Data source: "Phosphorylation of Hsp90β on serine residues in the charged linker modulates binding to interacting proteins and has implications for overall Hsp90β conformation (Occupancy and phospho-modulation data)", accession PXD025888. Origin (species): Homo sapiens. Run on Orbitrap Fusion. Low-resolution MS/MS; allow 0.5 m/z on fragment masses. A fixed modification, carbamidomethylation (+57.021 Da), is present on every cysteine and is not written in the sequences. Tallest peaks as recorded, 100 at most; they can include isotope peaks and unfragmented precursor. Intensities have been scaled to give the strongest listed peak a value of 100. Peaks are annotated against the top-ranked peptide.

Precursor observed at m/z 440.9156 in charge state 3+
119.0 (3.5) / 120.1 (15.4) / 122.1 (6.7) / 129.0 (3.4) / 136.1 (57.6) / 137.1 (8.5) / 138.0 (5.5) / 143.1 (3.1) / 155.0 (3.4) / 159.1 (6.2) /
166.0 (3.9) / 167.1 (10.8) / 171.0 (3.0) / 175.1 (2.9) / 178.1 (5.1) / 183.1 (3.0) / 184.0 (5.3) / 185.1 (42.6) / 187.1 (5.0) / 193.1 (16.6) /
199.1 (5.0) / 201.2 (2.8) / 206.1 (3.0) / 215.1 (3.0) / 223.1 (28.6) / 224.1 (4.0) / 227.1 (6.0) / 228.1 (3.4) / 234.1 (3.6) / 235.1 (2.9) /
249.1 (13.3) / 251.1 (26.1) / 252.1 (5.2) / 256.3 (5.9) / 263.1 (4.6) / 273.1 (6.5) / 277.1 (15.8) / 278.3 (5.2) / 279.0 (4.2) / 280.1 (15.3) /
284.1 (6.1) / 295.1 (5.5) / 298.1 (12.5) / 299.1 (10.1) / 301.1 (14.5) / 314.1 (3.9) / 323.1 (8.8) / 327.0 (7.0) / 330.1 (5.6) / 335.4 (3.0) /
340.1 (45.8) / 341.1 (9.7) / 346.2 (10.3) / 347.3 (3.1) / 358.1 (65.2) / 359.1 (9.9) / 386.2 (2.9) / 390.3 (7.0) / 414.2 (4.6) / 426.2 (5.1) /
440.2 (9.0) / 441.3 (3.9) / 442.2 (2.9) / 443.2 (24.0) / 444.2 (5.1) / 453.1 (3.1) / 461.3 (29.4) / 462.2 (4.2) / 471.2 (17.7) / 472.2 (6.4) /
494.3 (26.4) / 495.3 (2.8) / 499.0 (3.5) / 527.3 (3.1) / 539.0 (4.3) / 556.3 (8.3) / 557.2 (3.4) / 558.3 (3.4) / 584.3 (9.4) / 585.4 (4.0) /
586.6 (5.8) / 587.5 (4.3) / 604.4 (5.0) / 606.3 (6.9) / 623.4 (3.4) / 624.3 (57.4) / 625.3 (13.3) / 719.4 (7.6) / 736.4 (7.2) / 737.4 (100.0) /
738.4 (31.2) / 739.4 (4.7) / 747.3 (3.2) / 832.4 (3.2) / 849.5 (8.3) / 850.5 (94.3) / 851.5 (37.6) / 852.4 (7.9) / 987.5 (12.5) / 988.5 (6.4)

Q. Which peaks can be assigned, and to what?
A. 737.4 y5, 850.5 y6, 136.1 immonium Y, 624.3 y4, 340.1 b6-H2O(2+), 185.1 y1, 851.5 y6+i, 738.4 y5+i, 461.3 y3, 494.3 y7(2+), 443.2 y3-H2O or a4, 471.2 b4, 280.1 y2-H2O, 625.3 y4+i, 298.1 y2, 987.5 y7, 167.1 y1-H2O, 584.3 b5, 606.3 y4-H2O, 472.2 b4+i, 988.5 y7+i, 604.4 y9(2+), 462.2 y3+i, 585.4 b5+i, 143.1 a2, 171.0 b2

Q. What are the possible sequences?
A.
* IGYHLLYYLR(+10.01) (high)

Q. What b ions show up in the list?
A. b2, b4 and b5.

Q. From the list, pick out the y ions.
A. y1, y2, y3, y4, y5, y6, y7 and y9.